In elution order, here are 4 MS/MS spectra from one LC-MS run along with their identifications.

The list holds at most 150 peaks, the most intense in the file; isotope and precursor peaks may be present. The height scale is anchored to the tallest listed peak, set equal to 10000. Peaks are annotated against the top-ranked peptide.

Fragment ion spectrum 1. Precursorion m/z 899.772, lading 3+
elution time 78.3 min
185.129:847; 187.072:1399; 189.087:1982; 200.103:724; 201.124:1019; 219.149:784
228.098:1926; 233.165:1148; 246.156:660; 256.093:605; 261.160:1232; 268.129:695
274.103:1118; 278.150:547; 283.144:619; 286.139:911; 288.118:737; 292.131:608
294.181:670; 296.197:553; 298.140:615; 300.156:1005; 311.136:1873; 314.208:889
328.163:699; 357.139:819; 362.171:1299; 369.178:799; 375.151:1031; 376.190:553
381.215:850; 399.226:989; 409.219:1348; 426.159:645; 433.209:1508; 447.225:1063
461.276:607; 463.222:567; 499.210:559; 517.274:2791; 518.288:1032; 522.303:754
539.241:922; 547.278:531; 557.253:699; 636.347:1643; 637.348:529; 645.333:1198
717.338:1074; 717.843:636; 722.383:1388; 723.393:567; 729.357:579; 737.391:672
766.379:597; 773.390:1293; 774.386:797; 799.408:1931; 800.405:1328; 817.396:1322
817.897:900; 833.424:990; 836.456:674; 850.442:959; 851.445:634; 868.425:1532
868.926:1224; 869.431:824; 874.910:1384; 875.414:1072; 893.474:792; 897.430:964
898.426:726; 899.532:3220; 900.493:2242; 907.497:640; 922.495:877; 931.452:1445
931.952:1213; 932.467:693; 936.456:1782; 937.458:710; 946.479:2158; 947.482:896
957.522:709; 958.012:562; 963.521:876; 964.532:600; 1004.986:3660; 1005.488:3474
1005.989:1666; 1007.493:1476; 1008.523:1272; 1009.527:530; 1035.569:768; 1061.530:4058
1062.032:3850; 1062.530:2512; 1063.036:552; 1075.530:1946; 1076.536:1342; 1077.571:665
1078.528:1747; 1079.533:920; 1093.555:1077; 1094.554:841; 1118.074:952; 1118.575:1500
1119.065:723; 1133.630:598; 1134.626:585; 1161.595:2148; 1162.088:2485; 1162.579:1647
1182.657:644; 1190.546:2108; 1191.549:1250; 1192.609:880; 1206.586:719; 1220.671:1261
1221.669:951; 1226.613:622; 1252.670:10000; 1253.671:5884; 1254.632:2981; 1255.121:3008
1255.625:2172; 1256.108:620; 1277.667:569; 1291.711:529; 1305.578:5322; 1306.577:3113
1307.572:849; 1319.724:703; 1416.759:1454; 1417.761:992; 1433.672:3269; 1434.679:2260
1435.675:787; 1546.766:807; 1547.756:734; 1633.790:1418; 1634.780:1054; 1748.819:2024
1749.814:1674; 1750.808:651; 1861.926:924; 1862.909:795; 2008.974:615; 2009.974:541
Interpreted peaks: 187.072 GE internal, 189.087 b2, 201.124 SI internal, 228.098 b3-H2O, 233.165 LF-CO internal, 246.156 y2, 256.093 GES-H2O internal, 261.160 LF internal, 274.103 GES internal, 288.118 TGE internal, 296.197 SIL-H2O internal, 314.208 SIL internal, 357.139 b4-H2O, 375.151 b4, 376.190 FID internal, 409.219 y3, 461.276 SILF internal, 463.222 FIDS internal, 522.303 y4, 557.253 b6-H2O, 636.347 y5, 637.348 y5 iso1, 717.338 y11(2+), 717.843 y11(2+) iso1, 799.408 y6, 800.405 y6 iso1, 817.396 y13(2+), 817.897 y13(2+) iso1, 874.910 y14(2+), 875.414 y14(2+) iso1, 931.452 y15(2+), 931.952 y15(2+) iso1, 946.479 y7, 947.482 y7 iso1, 1004.986 y16(2+), 1005.488 y16(2+) iso1, 1005.989 y16(2+) iso2, 1061.530 y17(2+), 1062.032 y17(2+) iso1, 1062.530 y17(2+) iso2, 1063.036 y17(2+) iso3, 1075.530 y8, 1076.536 y8 iso1, 1118.074 y18(2+), 1118.575 y18(2+) iso1, 1161.595 y19(2+), 1162.088 y19(2+) iso1, 1190.546 y9, 1191.549 y9 iso1, 1254.632 y21(2+), 1305.578 y10, 1306.577 y10 iso1, 1307.572 y10 iso2, 1433.672 y11, 1434.679 y11 iso1, 1435.675 y11 iso2, 1546.766 y12, 1547.756 y12 iso1, 1633.790 y13, 1634.780 y13 iso1, 1748.819 y14, 1749.814 y14 iso1, 1750.808 y14 iso2, 2008.974 y16, 2009.974 y16 iso1
Peptide matches:
* STGESILFIDSLKDDEFYNLYAR as its M+1 isotope - very strong, 99%
Theoretical neutral mass: 2695.3017 Da | Explained intensity: 50%

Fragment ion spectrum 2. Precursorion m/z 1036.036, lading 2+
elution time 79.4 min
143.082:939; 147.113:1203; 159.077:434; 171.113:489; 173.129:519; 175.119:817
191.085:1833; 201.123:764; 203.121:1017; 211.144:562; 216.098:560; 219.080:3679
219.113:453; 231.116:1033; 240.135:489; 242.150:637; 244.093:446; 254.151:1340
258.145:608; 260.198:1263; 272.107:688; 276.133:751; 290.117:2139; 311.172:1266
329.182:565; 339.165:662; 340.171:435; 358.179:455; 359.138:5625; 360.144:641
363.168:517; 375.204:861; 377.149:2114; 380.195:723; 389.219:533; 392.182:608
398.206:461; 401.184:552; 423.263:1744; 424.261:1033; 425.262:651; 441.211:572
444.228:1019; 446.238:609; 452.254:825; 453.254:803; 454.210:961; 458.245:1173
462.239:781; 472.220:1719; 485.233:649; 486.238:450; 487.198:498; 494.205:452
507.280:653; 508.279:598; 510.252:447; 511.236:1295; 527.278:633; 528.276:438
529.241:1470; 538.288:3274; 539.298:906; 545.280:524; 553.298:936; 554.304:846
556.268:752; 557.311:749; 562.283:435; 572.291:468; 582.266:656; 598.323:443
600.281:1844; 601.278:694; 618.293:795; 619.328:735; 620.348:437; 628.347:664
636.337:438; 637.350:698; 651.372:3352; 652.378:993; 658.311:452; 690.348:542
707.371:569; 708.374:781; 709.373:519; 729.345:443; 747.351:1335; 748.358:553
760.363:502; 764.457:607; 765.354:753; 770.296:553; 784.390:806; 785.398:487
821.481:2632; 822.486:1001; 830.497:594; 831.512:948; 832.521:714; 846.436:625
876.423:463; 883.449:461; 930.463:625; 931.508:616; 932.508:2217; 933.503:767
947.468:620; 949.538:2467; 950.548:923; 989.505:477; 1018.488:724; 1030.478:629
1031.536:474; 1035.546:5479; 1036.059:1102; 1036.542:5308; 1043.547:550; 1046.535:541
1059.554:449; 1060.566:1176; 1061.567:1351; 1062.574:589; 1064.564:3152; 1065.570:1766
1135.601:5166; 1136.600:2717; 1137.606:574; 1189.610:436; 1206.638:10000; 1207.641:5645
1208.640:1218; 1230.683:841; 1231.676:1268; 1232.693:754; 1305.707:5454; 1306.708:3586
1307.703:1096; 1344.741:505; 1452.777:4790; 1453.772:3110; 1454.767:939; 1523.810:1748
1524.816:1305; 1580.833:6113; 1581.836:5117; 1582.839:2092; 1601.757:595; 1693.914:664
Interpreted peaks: 143.082 AA internal, 147.113 y1, 159.077 AS internal, 171.113 IG internal, 173.129 SI-CO internal, 191.085 a2, 201.123 SI internal, 216.098 DQ-CO internal, 219.080 b2, 219.113 AF internal, 240.135 SIG-H2O internal, 242.150 IGA internal, 244.093 DQ internal, 258.145 SIG internal, 260.198 y2, 272.107 b3-H2O, 276.133 GAF internal, 290.117 b3, 329.182 ASIG internal, 359.138 b4-H2O, 360.144 b4-H2O iso1, 375.204 GAFV internal, 377.149 b4, 389.219 IGAF internal, 392.182 IDY internal, 423.263 y3, 472.220 b5-H2O, 529.241 b6-H2O, 538.288 y4, 600.281 b7-H2O, 618.293 b7, 651.372 y5, 652.378 y5 iso1, 747.351 b8-H2O, 748.358 b8-H2O iso1, 764.457 y6, 765.354 b8, 821.481 y7, 822.486 y7 iso1, 932.508 y8-NH3, 933.503 y8-NH3 iso1, 949.538 y8, 950.548 y8 iso1, 1064.564 y9, 1065.570 y9 iso1, 1135.601 y10, 1136.600 y10 iso1, 1137.606 y10 iso2, 1189.610 y11-NH3, 1206.638 y11, 1207.641 y11 iso1, 1208.640 y11 iso2, 1305.707 y12, 1306.708 y12 iso1, 1307.703 y12 iso2, 1452.777 y13, 1453.772 y13 iso1, 1454.767 y13 iso2, 1523.810 y14, 1524.816 y14 iso1, 1580.833 y15, 1581.836 y15 iso1, 1582.839 y15 iso2, 1693.914 y16
Peptide matches:
* SMASIGAFVAADQGIIDYLK as its M+1 isotope - very strong, 99%
Theoretical neutral mass: 2069.0503 Da | Explained intensity: 64%

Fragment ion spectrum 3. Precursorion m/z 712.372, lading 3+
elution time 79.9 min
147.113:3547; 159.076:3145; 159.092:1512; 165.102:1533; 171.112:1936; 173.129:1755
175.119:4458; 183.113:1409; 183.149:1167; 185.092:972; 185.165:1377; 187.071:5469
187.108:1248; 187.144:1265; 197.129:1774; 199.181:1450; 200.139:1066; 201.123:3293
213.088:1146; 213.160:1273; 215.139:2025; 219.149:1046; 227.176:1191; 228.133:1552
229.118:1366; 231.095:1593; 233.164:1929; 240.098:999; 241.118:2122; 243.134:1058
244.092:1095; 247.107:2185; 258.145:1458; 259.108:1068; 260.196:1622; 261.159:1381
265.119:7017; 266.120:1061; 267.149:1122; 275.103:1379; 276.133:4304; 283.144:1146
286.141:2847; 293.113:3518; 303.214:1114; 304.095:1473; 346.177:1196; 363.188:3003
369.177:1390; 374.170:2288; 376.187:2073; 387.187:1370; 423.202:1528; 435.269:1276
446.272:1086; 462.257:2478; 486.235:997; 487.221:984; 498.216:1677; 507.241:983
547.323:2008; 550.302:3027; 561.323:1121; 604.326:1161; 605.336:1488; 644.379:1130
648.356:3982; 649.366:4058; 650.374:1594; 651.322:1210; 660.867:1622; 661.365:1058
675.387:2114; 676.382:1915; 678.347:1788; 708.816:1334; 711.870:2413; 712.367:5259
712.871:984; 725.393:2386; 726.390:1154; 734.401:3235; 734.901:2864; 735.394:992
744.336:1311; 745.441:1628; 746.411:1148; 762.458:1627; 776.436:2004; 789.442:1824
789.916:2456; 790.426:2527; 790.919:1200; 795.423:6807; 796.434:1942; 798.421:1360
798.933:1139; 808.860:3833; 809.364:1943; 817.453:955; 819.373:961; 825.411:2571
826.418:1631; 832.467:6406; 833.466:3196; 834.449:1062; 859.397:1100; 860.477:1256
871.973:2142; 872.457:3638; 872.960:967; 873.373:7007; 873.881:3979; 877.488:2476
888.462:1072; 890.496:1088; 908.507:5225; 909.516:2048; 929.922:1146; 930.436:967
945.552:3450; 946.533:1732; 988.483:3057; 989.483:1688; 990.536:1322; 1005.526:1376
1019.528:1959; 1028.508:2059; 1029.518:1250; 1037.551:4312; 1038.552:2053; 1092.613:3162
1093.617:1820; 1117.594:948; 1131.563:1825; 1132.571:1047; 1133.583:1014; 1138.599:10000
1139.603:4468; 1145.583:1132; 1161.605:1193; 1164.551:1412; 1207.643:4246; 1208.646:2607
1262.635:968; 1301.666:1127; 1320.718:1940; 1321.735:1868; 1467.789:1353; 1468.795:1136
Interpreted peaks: 175.119 y1, 265.119 a2, 266.120 a2 iso1, 275.103 b2-H2O, 293.113 b2, 303.214 y2, 374.170 b3-H2O, 376.187 FLD internal, 423.202 FQF internal, 604.326 y10(2+), 644.379 y5, 660.867 y11(2+), 661.365 y11(2+) iso1, 725.393 y12-H2O(2+), 734.401 y12(2+), 734.901 y12(2+) iso1, 745.441 y6, 789.916 y13-NH3(2+), 798.421 y13(2+), 832.467 y7, 833.466 y7 iso1, 871.973 y14(2+), 945.552 y8, 1092.613 y9, 1093.617 y9 iso1, 1207.643 y10, 1208.646 y10 iso1, 1320.718 y11, 1467.789 y12, 1468.795 y12 iso1
Peptide matches:
* EYVFQFLDFLSTQNVKR as its M+1 isotope - strong, 95%
Theoretical neutral mass: 2133.0895 Da | Explained intensity: 24%

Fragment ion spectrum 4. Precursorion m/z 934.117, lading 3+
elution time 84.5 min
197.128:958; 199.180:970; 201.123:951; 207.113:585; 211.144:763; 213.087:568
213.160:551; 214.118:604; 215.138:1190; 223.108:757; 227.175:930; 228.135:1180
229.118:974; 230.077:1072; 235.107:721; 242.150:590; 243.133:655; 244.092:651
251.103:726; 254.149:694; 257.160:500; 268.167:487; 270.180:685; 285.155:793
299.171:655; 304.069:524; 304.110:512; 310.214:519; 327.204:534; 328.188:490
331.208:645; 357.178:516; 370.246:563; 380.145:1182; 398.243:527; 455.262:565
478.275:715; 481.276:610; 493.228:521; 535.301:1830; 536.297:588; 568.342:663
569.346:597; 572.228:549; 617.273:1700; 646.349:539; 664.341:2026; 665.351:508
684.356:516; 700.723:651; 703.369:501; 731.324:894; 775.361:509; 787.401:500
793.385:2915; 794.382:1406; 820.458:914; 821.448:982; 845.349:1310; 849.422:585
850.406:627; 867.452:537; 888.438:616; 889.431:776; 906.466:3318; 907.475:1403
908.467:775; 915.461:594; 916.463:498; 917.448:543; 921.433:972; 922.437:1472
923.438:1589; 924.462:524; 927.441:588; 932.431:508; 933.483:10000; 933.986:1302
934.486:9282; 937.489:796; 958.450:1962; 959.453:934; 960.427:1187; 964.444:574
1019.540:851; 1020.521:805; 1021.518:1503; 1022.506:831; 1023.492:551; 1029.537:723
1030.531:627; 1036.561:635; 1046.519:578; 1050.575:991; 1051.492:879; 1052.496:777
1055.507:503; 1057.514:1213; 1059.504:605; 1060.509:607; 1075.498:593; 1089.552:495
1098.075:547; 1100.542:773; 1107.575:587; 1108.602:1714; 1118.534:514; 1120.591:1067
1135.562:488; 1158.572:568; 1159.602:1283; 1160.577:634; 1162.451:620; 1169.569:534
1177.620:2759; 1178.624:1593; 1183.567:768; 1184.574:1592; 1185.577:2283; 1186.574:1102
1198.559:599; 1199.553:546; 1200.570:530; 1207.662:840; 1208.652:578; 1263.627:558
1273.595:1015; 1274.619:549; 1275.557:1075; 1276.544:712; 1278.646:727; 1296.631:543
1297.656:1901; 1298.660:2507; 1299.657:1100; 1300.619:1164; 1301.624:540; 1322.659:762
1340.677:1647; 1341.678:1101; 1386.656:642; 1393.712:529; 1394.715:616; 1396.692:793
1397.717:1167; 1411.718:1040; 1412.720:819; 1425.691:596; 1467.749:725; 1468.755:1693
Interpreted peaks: 230.077 b2, 257.160 y2-NH3, 331.208 y3, 478.275 y4, 535.301 y5, 572.228 b5, 664.341 y6, 665.351 y6 iso1, 775.361 y7-H2O, 793.385 y7, 794.382 y7 iso1, 889.431 y8-NH3, 906.466 y8, 907.475 y8 iso1, 1019.540 y9, 1021.518 y19(2+), 1120.591 y10, 1159.602 y11-H2O, 1160.577 y11-NH3, 1162.451 b10, 1177.620 y11, 1178.624 y11 iso1, 1322.659 y12-H2O, 1340.677 y12, 1341.678 y12 iso1, 1393.712 y13-H2O, 1394.715 y13-NH3, 1411.718 y13, 1412.720 y13 iso1
Peptide matches:
* NDNLDWAM[Oxidation]GELLAYGTLLEEGFGVR as its M+1 isotope - very strong, 98%
Theoretical neutral mass: 2798.3221 Da | Explained intensity: 23%

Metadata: Organism: Maribacter sp. MAR_2009_72. The proteins were cleaved with trypsin. Acquisition details: instrument Q Exactive HF, fragmentation HCD.